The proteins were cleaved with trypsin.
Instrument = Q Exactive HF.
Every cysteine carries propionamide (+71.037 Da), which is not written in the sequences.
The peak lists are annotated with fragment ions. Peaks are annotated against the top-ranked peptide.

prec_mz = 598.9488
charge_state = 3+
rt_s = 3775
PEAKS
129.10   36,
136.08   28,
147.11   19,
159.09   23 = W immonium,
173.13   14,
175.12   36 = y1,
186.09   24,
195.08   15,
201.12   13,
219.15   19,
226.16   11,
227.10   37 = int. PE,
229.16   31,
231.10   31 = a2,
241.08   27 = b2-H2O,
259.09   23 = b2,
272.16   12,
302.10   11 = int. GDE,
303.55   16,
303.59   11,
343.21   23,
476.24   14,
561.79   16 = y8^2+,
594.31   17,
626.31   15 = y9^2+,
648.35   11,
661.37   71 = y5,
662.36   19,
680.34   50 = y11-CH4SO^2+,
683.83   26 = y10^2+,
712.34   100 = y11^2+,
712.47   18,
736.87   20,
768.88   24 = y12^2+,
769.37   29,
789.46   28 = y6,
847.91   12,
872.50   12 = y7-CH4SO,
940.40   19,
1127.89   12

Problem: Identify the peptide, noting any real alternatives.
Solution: EELGDEWM[Oxidation]KPELFR (confidence 99%)

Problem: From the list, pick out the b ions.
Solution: b2.

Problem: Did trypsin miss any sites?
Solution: No.